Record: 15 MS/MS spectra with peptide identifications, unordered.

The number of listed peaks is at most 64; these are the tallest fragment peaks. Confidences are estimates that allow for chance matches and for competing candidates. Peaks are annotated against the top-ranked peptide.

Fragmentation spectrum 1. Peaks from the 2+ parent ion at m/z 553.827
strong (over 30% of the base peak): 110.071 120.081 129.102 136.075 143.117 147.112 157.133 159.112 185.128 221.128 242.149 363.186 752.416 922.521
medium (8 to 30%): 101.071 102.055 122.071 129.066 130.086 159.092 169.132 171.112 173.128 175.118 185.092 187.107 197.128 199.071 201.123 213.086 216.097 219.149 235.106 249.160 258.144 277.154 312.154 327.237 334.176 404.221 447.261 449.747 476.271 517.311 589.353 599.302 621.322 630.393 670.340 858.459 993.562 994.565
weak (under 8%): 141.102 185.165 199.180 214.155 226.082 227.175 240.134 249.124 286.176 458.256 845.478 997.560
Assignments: y1 +K (147.112) | y3 +SE (363.186) | y4 +L (476.271) | y5 +I (589.353) | y6 +Y (752.416) | y8 +GI (922.521) | y9 +A (993.562) | b2 +LA (185.128) | b3 +G (242.149) | y1-H2O (129.102) | y1-NH3 (130.086) | y2-H2O (258.144) | y4-H2O (458.256) | y5-H2O++ (286.176) | a2 (157.133) | a3 (214.155) | int. GIY (334.176) | int. GIYI (447.261) | immonium E (102.055) | immonium Y (136.075)
Peptide: LAGIYILSEK, almost certain, 99%
Explained intensity: 46%; From protein: rRNA biogenesis protein RRP5 (DASC09_036590, A0AAV5QNT4); Order not fixed by the main ion series: S8-E9

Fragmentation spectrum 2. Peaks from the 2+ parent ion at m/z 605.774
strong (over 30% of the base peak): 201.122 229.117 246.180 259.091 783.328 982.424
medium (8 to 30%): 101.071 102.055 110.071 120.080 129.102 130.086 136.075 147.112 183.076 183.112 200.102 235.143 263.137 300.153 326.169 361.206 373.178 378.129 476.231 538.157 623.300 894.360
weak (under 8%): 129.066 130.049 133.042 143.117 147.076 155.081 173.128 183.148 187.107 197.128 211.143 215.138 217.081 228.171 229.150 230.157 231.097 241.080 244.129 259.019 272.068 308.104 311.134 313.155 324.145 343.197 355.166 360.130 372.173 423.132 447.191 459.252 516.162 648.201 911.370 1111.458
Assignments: y1 +K (147.112) | y2 +V (246.180) | y3 +D (361.206) | y4 +D (476.231) | y5 +F (623.300) | y6 +C[+57.0215] (783.328) | y8 +AQ (982.424) | y9 +E (1111.458) | b2 +VE (229.117) | b3 +A (300.153) | y1-H2O (129.102) | y1-NH3 (130.086) | y2-H2O (228.171) | y2-NH3 (229.150) | y3-H2O (343.197) | y7-NH3 (894.360) | y7-H2O++ (447.191) | a2 (201.122) | int. AQ (200.102) | int. C[+57.0215]F (308.104) | int. AQC[+57.0215] (360.130) | int. FDD (378.129) | int. C[+57.0215]FD (423.132) | int. C[+57.0215]FDD (538.157) | immonium Q (101.071) | immonium E (102.055) | immonium F (120.080) | immonium C(cam) (133.042)
Peptide: VEAQC[+57.0215]FDDVK, almost certain, 99%
Explained intensity: 66%; From protein: S1-like domain-containing protein (DASC09_044650, A0AAV5QRG9); Order not fixed by the main ion series: none

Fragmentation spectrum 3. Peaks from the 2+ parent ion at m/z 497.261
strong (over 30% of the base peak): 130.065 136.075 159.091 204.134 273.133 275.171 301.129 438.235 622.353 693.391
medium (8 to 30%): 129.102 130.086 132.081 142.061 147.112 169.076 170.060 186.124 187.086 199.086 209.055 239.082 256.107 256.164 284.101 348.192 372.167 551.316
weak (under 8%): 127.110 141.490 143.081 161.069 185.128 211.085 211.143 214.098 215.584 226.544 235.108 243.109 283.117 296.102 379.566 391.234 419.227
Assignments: y1 +K (147.112) | y2 +G (204.134) | y3 +A (275.171) | y4 +Y (438.235) | y5 +I (551.316) | y6 +A (622.353) | y7 +A (693.391) | b2 +NW (301.129) | b3 +A (372.167) | y1-H2O (129.102) | y1-NH3 (130.086) | y2-H2O (186.124) | b2-H2O (283.117) | b2-NH3 (284.101) | a2 (273.133) | int. AA (143.081) | int. AI (185.128) | int. YA (235.108) | int. AAI (256.164) | int. AIY (348.192) | int. AAIY (419.227) | immonium Y (136.075) | immonium W (159.091)
Peptide: NWAAIYAGK, almost certain, 99%
Explained intensity: 70%; From protein: Phenylalanine--tRNA ligase beta subunit (DASC09_018650, A0AAV5QHX1); Order not fixed by the main ion series: N1-W2

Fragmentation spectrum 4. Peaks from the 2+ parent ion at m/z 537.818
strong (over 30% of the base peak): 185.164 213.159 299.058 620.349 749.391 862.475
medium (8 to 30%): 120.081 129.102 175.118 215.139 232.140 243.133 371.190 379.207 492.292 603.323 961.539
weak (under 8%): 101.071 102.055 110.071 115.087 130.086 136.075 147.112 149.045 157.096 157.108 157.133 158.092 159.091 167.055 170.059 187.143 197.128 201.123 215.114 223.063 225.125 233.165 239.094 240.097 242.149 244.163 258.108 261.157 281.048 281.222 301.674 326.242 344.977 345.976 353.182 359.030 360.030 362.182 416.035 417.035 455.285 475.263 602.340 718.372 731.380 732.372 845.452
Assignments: y1 +R (175.118) | y2 +G (232.140) | y3 +F (379.207) | y4 +L (492.292) | y5 +Q (620.349) | y6 +E (749.391) | y7 +L (862.475) | y8 +V (961.539) | b2 +LV (213.159) | b3 +L (326.242) | b4 +E (455.285) | y1-H2O (157.108) | y1-NH3 (158.092) | y2-NH3 (215.114) | y3-NH3 (362.182) | y4-NH3 (475.263) | y5-NH3 (603.323) | y6-H2O (731.380) | y6-NH3 (732.372) | y7-NH3 (845.452) | a2 (185.164) | int. LE-CO (215.139) | int. LE-H2O (225.125) | int. LF-CO (233.165) | int. EQ-H2O (240.097) | int. QL (242.149) | int. LE (243.133) | int. EQ (258.108) | int. LF (261.157) | int. LEQ-H2O (353.182) | int. LEQ (371.190) | immonium Q (101.071) | immonium E (102.055) | immonium F (120.081)
Peptide: LVLEQLFGR, almost certain, 99%
Explained intensity: 79%; From protein: Luc7 protein (DASC09_031720, A0AAV5QM33); Order not fixed by the main ion series: none

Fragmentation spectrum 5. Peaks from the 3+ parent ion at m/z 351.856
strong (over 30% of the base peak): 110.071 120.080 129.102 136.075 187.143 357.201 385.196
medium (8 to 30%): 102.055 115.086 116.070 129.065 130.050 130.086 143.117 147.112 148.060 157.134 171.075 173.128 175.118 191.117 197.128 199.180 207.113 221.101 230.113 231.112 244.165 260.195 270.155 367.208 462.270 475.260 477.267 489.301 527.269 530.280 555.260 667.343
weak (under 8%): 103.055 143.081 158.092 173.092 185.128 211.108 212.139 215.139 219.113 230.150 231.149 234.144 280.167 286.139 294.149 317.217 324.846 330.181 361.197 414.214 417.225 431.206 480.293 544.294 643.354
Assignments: y1 +K (147.112) | y2 +M[+15.9949] (294.149) | y3 +H (431.206) | y4 +L (544.294) | y1-H2O (129.102) | y1-NH3 (130.086) | y2-CH4SO (230.150) | y3-CH4SO (367.208) | y4-CH4SO (480.293) | y4-NH3 (527.269) | y5-CH4SO (643.354) | b3-NH3 (330.181) | int. YLH (414.214) | immonium H (110.071) | immonium F (120.080) | immonium Y (136.075)
Peptide: KFAYLHM[+15.9949]K, almost certain, 98%
Explained intensity: 38%; From protein: Ribosomal 60S subunit protein L31A (DASC09_009320, A0AAV5QG42); Order not fixed by the main ion series: K1-Y4

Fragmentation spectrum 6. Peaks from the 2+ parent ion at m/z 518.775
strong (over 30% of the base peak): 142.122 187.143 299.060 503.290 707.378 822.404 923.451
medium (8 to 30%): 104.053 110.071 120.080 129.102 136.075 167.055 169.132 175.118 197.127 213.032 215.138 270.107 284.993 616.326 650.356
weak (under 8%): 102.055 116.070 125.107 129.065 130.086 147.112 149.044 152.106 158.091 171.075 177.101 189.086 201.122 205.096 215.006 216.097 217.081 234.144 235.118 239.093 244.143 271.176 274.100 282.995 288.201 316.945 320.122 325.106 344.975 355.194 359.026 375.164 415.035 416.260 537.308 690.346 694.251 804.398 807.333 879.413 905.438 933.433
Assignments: y1 +R (175.118) | y2 +L (288.201) | y3 +Q (416.260) | y4 +S (503.290) | y5 +F (650.356) | y6 +G (707.378) | y7 +D (822.404) | y8 +T (923.451) | b2 +IT (215.138) | y1-NH3 (158.091) | y2-NH3 (271.176) | y6-NH3 (690.346) | y7-H2O (804.398) | y8-H2O (905.438) | b2-H2O (197.127) | a2 (187.143) | int. GF-CO (177.101) | int. TD-CO (189.086) | int. GF (205.096) | int. SQ (216.097) | int. TD (217.081) | int. TDG (274.100) | int. DGF (320.122) | immonium F (120.080)
Peptide: ITDGFSQLR, almost certain, 99%
Explained intensity: 63%; From protein: BHLH domain-containing protein (DASC09_032500, A0AAV5QN18); Order not fixed by the main ion series: none

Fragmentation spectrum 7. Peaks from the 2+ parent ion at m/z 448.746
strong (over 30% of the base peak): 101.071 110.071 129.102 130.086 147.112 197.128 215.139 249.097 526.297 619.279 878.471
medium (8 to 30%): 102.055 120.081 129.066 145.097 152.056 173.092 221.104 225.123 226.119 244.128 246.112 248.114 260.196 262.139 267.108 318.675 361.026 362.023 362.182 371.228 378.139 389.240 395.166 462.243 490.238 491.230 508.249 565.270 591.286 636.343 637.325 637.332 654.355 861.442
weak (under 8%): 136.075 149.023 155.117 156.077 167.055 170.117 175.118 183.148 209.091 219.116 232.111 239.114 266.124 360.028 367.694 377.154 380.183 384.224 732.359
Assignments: y1 +K (147.112) | y2 +L (260.196) | y3 +E (389.240) | y4 +H (526.297) | y5 +Q (654.355) | y6++ +I (384.224) | b4 (508.249) | y1-H2O (129.102) | y1-NH3 (130.086) | y3-H2O (371.228) | y5-H2O (636.343) | y5-NH3 (637.332) | y5-H2O++ (318.675) | b2-H2O (225.123) | b4-H2O (490.238) | b5-H2O (619.279) | b6-H2O (732.359) | a1 (102.055) | a2 (215.139) | int. HE-CO (239.114) | int. HE-H2O (249.097) | int. QH (266.124) | int. HE (267.108) | int. QHE-H2O (377.154) | int. QHE (395.166) | immonium Q (101.071) | immonium H (110.071)
Peptide: EIQHELK, almost certain, 99%
Explained intensity: 59%; From protein: HPt domain-containing protein (DASC09_034050, A0AAV5QP33); Order not fixed by the main ion series: none

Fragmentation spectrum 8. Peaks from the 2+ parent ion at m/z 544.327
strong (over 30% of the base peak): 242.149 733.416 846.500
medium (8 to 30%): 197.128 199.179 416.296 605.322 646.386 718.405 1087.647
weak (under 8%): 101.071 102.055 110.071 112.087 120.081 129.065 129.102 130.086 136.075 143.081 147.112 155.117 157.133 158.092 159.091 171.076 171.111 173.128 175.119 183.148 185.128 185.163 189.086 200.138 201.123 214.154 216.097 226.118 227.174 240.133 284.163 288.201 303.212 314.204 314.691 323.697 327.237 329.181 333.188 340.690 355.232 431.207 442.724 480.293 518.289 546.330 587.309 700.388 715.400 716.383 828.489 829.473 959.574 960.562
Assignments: y1 +K (147.112) | y2 +R (303.212) | y3 +L (416.296) | y5 +TE (646.386) | y5++ (323.697) | y6 +S (733.416) | y7 +I (846.500) | y8++ +I (480.293) | b2 +GA (129.065) | b3 +I (242.149) | b4 +I (355.232) | y1-H2O (129.102) | y1-NH3 (130.086) | y5-H2O++ (314.691) | y6-H2O (715.400) | y7-H2O (828.489) | y7-NH3 (829.473) | a2 (101.071) | a3 (214.154) | a4 (327.237) | parent (1087.647) | int. AI-CO (157.133) | int. ST-H2O (171.076) | int. IS-CO (173.128) | int. AI (185.128) | int. ST (189.086) | int. II-CO (199.179) | int. IS (201.123) | int. II (227.174) | int. IIS (314.204) | immonium E (102.055) | immonium R-NH3 (112.087)
Peptide: GAIISTELRK, almost certain, 99%
Explained intensity: 77%; From protein: Eukaryotic translation initiation factor 3 subunit D (DASC09_011560, A0AAV5QGI7); Order not fixed by the main ion series: G1-A2, T6-E7

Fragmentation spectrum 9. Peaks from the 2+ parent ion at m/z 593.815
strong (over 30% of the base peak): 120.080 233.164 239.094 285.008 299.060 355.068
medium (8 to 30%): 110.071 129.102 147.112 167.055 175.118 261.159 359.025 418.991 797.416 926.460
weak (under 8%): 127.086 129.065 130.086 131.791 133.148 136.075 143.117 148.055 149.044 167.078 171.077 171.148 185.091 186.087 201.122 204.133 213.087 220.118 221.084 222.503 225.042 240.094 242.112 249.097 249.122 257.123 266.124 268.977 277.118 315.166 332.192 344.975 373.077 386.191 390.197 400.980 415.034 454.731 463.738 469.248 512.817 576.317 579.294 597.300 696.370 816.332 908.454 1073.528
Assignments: y1 +K (147.112) | y2 +G (204.133) | y3 +Q (332.192) | y4 +H (469.248) | y5 +Q (597.300) | y6 +V (696.370) | y7 +T (797.416) | y8 +E (926.460) | y8++ (463.738) | y9 +F (1073.528) | b2 +IF (261.159) | b3 +E (390.197) | y1-H2O (129.102) | y1-NH3 (130.086) | y3-NH3 (315.166) | y8-H2O (908.454) | y8-H2O++ (454.731) | a2 (233.164) | immonium H (110.071) | immonium F (120.080)
Peptide: IFETVQHQGK, almost certain, 99%
Explained intensity: 31%; From protein: Urea amidolyase (DASC09_031750, A0AAV5QMU1); Order not fixed by the main ion series: none

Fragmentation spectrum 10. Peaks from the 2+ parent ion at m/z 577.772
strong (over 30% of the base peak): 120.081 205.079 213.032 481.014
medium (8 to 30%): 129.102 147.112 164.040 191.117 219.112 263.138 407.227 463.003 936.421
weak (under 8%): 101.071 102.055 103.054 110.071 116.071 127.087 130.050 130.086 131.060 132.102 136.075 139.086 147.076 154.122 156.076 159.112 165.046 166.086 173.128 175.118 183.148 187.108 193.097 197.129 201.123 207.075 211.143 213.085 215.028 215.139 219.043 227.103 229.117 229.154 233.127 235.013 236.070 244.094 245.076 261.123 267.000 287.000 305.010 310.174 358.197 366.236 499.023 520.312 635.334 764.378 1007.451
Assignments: y1 +K (147.112) | y2 +Y (310.174) | y3 +P (407.227) | y4 +I (520.312) | y5 +D (635.334) | y6 +E (764.378) | y8 +GD (936.421) | y9 +A (1007.451) | b2 +FA (219.112) | y1-H2O (129.102) | y1-NH3 (130.086) | a2 (191.117) | int. IP-CO (183.148) | int. DI-CO (201.123) | int. IP (211.143) | int. DI (229.117) | int. PY-CO (233.127) | int. AGD (244.094) | int. DE (245.076) | int. PY (261.123) | immonium E (102.055) | immonium F (120.081) | immonium Y (136.075)
Peptide: FAGDEDIPYK, almost certain, 99%
Explained intensity: 51%; From protein: rRNA-processing protein (DASC09_031760, A0AAV5QMQ4); Order not fixed by the main ion series: G3-D4

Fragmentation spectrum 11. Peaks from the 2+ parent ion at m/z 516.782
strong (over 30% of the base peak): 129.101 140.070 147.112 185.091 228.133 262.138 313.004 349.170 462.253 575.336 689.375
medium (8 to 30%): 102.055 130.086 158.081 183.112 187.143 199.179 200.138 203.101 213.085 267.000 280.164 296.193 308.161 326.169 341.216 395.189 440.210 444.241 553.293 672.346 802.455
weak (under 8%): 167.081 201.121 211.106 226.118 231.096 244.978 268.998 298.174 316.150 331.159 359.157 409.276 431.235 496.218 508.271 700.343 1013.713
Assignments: y1 +K (147.112) | y2 +D (262.138) | y3 +S (349.170) | y4 +L (462.253) | y5 +I (575.336) | y6 +N (689.375) | y7 +L (802.455) | b2 +ET (231.096) | y1-H2O (129.101) | y1-NH3 (130.086) | y3-H2O (331.159) | y4-H2O (444.241) | y6-NH3 (672.346) | b2-H2O (213.085) | b3-H2O (326.169) | b4-H2O (440.210) | b5-H2O (553.293) | a1 (102.055) | a2 (203.101) | parent-NH3++ (508.271) | int. LS-H2O (183.112) | int. LN-CO (200.138) | int. LS (201.121) | int. LN (228.133) | int. LSD (316.150) | int. LNI (341.216)
Peptide: ETLNILSDK, almost certain, 99%
Explained intensity: 70%; From protein: Eukaryotic translation initiation factor 3 subunit E (INT6, A0AAV5QUE9); Order not fixed by the main ion series: E1-T2

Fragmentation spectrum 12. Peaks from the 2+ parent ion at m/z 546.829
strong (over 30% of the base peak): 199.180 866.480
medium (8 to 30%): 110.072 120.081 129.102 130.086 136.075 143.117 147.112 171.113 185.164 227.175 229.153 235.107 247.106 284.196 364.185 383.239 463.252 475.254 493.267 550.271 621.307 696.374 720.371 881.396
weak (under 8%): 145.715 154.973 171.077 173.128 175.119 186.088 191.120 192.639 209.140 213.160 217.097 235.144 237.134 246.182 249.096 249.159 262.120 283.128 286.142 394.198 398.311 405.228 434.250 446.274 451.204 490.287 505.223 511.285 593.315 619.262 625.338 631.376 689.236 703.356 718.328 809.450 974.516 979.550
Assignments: y1 +K (147.112) | y2 +V (246.182) | y3 +H (383.239) | y5 +NQ (625.338) | y6 +A (696.374) | y7 +I (809.450) | y7++ (405.228) | y8 +G (866.480) | y9 +I (979.550) | y9++ (490.287) | b2 +II (227.175) | b3 +G (284.196) | y1-H2O (129.102) | y1-NH3 (130.086) | y2-NH3 (229.153) | a2 (199.180) | int. IG-CO (143.117) | int. IG (171.113) | int. AN (186.088) | int. HV-CO (209.140) | int. HV (237.134) | int. ANQH (451.204) | immonium H (110.072)
Peptide: IIGIANQHVK, almost certain, 99%
Explained intensity: 56%; From protein: Pentafunctional AROM polypeptide (DASC09_047580, A0AAV5QRL4); Order not fixed by the main ion series: N6-Q7

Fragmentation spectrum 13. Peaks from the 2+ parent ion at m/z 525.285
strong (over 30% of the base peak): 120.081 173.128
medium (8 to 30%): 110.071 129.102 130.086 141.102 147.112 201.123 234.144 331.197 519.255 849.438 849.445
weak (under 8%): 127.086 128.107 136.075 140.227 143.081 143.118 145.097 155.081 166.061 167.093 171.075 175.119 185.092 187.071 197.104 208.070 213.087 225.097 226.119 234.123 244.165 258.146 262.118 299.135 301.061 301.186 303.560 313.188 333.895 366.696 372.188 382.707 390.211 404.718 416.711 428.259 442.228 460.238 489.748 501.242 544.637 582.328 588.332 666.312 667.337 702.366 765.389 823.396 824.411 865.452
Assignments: y1 +K (147.112) | y2 +S (234.144) | y3 +P (331.197) | y4 +E (460.238) | y5 +K (588.332) | y7 +FN (849.445) | b2 +SI (201.123) | y1-H2O (129.102) | y1-NH3 (130.086) | y3-H2O (313.188) | y4-H2O (442.228) | y7-NH3++ (416.711) | a2 (173.128) | int. PS (185.092) | int. FN-CO (234.123) | int. KE (258.146) | int. FN (262.118) | int. NKE (372.188) | int. FNK (390.211) | int. FNKE (519.255) | immonium F (120.081)
Peptide: SIFNKEPSK, almost certain, 99%
Explained intensity: 65%; From protein: Hsp70 family ATPase (DASC09_040250, A0AAV5QP65); Order not fixed by the main ion series: S1-I2, F3-N4

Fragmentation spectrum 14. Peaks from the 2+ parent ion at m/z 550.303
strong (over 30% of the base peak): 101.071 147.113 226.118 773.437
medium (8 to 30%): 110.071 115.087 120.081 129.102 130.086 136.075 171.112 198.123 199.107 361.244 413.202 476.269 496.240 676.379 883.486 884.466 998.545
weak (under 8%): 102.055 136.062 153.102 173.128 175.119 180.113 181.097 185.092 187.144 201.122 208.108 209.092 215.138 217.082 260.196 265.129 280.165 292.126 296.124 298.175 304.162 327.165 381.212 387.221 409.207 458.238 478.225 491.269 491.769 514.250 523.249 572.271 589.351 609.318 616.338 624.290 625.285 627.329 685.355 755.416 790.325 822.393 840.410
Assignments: y1 +K (147.113) | y2 +I (260.196) | y9 (998.545) | b2 +TP (199.107) | b3 +V (298.175) | b4 +D (413.202) | b5 +T (514.250) | b8 +TPQ (840.410) | y1-H2O (129.102) | y1-NH3 (130.086) | y8-H2O (883.486) | y8-NH3 (884.466) | y9-NH3++ (491.269) | b2-H2O (181.097) | b3-H2O (280.165) | b5-H2O (496.240) | b8-H2O (822.393) | a2 (171.112) | int. TPQ (327.165) | immonium Q (101.071) | y9-NH3++ isotope (491.769)
Peptide: TPVDTTPQIK, almost certain, 99%
Explained intensity: 44%; From protein: Regulator of free ubiquitin chains 1 (DASC09_033570, A0AAV5QN62); Order not fixed by the main ion series: T6-Q8

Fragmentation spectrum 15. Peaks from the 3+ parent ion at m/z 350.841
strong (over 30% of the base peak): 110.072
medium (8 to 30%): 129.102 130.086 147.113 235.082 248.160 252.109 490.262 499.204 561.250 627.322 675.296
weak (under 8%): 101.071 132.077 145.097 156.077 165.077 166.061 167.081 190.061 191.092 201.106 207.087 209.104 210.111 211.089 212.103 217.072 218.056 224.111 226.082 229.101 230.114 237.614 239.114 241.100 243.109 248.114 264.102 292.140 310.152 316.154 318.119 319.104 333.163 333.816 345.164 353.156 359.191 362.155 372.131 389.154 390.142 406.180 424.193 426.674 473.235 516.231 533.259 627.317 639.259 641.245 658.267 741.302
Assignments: y1 +K (147.113) | y2 +T (248.160) | y4 +NQ (490.262) | y5 +H (627.322) | b2 +NH (252.109) | b3 +T (353.156) | b4 +A (424.193) | b5 +H (561.250) | b6 +N (675.296) | y1-H2O (129.102) | y1-NH3 (130.086) | y3-NH3 (359.191) | y4-NH3 (473.235) | b2-NH3 (235.082) | b4-H2O (406.180) | b6-NH3 (658.267) | a2 (224.111) | a5 (533.259) | parent-NH3+++ (345.164) | int. AH (209.104) | int. QT-H2O (212.103) | int. QT (230.114) | int. HT (239.114) | int. NQ (243.109) | int. HTA-H2O (292.140) | int. HTA (310.152) | immonium Q (101.071) | immonium H (110.072)
Peptide: NHTAHNQTK, almost certain, 99%
Explained intensity: 71%; From protein: 60S ribosomal protein L29 (DASC09_057830, A0AAV5QVA6); Order not fixed by the main ion series: N1-H2

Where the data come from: Taxon: Saccharomycopsis capsularis. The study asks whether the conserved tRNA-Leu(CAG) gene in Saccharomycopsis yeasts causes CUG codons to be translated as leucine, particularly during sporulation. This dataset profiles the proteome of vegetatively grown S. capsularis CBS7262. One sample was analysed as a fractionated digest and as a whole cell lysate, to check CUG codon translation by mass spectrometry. The protein sample was treated with trypsin for digestion. For these measurements the instrument was Q Exactive. Peaks come from MaxQuant's processed lists, in which most multiply charged fragments are given as 1+.